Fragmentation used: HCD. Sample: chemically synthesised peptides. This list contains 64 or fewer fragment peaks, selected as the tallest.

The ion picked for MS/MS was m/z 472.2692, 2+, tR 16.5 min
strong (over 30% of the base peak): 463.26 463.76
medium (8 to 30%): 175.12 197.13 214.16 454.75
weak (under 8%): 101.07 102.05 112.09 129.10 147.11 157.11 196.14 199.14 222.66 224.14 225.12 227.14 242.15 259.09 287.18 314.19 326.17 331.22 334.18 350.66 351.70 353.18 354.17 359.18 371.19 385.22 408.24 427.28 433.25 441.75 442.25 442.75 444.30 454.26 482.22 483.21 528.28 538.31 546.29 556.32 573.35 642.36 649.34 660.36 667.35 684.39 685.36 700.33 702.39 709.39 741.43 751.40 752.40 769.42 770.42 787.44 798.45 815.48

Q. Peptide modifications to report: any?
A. No modification to report.

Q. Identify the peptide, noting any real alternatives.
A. QLEEIRR
Certainty: secure, 99%

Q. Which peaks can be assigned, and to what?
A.
m/z 175.12: y1
m/z 331.22: y2
m/z 444.30: y3
m/z 573.35: y4
m/z 287.18: y4++
m/z 702.39: y5
m/z 351.70: y5++
m/z 815.48: y6
m/z 408.24: y6++
m/z 242.15: b2
m/z 371.19: b3
m/z 769.42: b6
m/z 385.22: b6++
m/z 157.11: y1-H2O
m/z 314.19: y2-NH3
m/z 427.28: y3-NH3
m/z 556.32: y4-NH3
m/z 685.36: y5-NH3
m/z 798.45: y6-NH3
m/z 224.14: b2-H2O
m/z 225.12: b2-NH3
m/z 353.18: b3-H2O
m/z 354.17: b3-NH3
m/z 482.22: b4-H2O
m/z 483.21: b4-NH3
m/z 751.40: b6-H2O
m/z 752.40: b6-NH3
m/z 101.07: a1
m/z 214.16: a2
m/z 741.43: a6
m/z 463.26: precursor-H2O++
m/z 463.76: precursor-NH3++
m/z 259.09: int. EE
m/z 102.05: imm(E)
m/z 112.09: imm(R-NH3)

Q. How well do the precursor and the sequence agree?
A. The error is -0.9 ppm relative to the theoretical m/z of 472.2696.

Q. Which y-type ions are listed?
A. y1, y2, y3, y4, y5 and y6.

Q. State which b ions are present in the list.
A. b2, b3 and b6.

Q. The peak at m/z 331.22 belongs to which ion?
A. m/z 331.22 corresponds to y2, i.e. the last 2 residues (RR), charge 1+.